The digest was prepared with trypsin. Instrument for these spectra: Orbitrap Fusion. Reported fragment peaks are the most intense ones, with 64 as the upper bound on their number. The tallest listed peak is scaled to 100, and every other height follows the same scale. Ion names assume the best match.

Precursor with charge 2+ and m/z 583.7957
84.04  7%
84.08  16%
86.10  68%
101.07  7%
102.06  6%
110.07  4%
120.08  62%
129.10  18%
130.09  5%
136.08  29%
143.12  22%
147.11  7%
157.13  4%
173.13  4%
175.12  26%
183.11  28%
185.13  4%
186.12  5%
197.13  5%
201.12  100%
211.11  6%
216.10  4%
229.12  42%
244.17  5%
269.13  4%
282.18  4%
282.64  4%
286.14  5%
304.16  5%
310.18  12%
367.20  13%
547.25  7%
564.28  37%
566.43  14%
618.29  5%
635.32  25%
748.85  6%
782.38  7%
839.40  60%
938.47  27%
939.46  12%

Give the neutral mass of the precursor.
1165.577 Da, found by subtracting 1.00728 from the m/z and multiplying the difference by 2.

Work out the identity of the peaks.
175.12 -> y1+; 304.16 -> y2+; 564.28 -> y4+; 635.32 -> y5+; 782.38 -> y6+; 839.40 -> y7+; 938.47 -> y8+; 229.12 -> b2+; 547.25 -> y4-NH3+; 618.29 -> y5-NH3+; 211.11 -> b2-H2O+; 310.18 -> b3-H2O+; 367.20 -> b4-H2O+; 102.06 -> a1+; 201.12 -> a2+; 84.04 -> imm. E-H2O; 120.08 -> imm. F; 136.08 -> imm. Y

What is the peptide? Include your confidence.
EVVGFAPYER
ID confidence: almost certain, 99%

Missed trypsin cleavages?
Zero missed sites.

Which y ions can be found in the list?
y1, y2, y4, y5, y6, y7 and y8.